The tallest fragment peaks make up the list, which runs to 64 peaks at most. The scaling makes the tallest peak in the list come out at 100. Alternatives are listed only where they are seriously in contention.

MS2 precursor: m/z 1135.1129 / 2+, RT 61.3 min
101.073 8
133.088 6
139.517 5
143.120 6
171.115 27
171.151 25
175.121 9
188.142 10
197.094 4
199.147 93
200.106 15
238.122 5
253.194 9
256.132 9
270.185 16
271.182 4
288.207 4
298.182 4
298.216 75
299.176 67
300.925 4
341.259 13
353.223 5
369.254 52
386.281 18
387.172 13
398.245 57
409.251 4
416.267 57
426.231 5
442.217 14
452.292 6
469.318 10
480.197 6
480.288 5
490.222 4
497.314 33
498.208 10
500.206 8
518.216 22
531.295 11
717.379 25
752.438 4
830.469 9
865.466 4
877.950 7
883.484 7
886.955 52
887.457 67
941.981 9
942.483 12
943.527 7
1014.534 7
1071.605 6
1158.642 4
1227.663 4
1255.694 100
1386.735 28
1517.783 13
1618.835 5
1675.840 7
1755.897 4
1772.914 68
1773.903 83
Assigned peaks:
175.12 y1
288.21 y2
416.27 y4
531.30 y5
717.38 y6
830.47 y7
1071.61 y10
1158.64 y11
1255.69 y12
1386.74 y13
1517.78 y14
1618.84 y15
1675.84 y16
1772.91 y17
886.96 y17²⁺
199.15 b2
298.22 b3
369.25 b4
497.31 b5
752.44 b8
883.48 b9
271.18 y2-NH3
877.95 y17-H2O²⁺
941.98 y18-H2O²⁺
480.29 b5-NH3
865.47 b9-H2O
171.15 a2
341.26 a4
469.32 a5
143.12 VA-CO internal
171.12 VA internal
200.11 AQ internal
238.12 PGT-H2O internal
256.13 PGT internal
270.19 VVA internal
299.18 VAQ internal
387.17 PGTM internal
398.25 VVAQ internal
518.22 PGTMM internal
101.07 Imm-Q
887.46 y17²⁺ 13C
942.48 y18-H2O²⁺ 13C
1773.90 y17 13C
Hits: {"VVVAQPGTMMPSGALIWDGALR": 0.50, "VVVAQPGTMMPSGALIWDGAIR": 0.50}
The sequence fits with Ile and with Leu.
Neutral mass: 2268.211 Da

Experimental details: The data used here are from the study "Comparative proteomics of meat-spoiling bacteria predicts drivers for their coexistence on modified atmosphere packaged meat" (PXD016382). Experimental condition: material: bacterial cells; medium: meat simulation medium; time: exponential growth phase. The digest was prepared with trypsin. Tandem mass spectra were obtained on Q Exactive HF-X by means of HCD fragmentation.